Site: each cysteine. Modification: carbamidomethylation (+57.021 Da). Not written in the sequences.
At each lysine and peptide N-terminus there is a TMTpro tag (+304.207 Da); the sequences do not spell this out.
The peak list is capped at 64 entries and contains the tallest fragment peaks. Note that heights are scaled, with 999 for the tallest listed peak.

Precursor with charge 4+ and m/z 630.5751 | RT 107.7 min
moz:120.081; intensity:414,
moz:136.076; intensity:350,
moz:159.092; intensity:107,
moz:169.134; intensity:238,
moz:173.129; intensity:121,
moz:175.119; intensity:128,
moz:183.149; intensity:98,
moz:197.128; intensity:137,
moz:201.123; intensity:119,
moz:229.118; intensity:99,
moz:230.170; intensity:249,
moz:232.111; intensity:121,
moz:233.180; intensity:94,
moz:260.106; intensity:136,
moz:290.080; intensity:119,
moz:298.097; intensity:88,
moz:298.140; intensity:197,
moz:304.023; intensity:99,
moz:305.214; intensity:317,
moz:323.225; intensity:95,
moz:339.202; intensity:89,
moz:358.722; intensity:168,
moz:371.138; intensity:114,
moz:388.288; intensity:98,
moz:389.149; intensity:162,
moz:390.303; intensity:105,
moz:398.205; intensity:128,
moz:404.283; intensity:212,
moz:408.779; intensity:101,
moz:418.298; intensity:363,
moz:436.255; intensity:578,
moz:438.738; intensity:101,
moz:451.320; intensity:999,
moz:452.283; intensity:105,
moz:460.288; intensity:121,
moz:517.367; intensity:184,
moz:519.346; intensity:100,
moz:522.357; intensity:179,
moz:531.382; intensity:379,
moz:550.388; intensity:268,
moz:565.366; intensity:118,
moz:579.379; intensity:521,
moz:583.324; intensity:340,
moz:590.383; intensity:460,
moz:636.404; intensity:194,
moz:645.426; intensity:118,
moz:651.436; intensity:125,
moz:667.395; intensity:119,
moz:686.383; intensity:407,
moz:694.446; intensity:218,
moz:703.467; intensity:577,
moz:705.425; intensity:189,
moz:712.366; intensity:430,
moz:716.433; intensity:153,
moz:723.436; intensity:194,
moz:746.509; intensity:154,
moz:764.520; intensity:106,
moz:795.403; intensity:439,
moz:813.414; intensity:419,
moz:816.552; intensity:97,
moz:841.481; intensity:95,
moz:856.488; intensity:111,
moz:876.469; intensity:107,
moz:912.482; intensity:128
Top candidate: MFETVVECVMLCHGAK
Reliability: firm
Close rivals: none in contention
Modifications: only the fixed ones
Molecular formula: C97[13C]14H181N23[15N]4O30S4
Theoretical neutral mass: 2518.2702 Da
Error: +0.4 ppm
Share of listed intensity explained: 41%
Backbone bonds with an ion: 10 of 15
Specificity: one end was not made by the enzyme
Annotated peaks: 120.081 is imm F | 305.214 is whole tag | 358.722 is y4++ | 371.138 is int VEC-H2O | 389.149 is int VEC | 436.255 is b1 | 438.738 is y5++ | 451.320 is y1 | 522.357 is y2 | 579.379 is y3 | 583.324 is b2 | 712.366 is b3 | 716.433 is y4 | 795.403 is b4-H2O | 813.414 is b4 | 876.469 is y5 | 912.482 is b5

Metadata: In terms of species, the sample is from Rattus norvegicus. Male Wistar rats were fed the direct thyroid toxicant propylthiouracil or the indirect toxicant phenytoin at two doses for 2 or 4 weeks, or 4 weeks plus 2 weeks recovery, with vehicle-diet controls, to study thyroid toxicity by multi-omics. Liver and thyroid proteomes were measured in TMTpro 16-plex mixes, each combining treatment groups, controls and a pooled reference. The runs here are the two fractions of one liver TMT mix. Conditions of this sample: strain: Wistar (RjHan:WI), male; material: liver; fraction: 1. The protease here was trypsin. The spectra come from Q Exactive HF, and fragmentation was by HCD.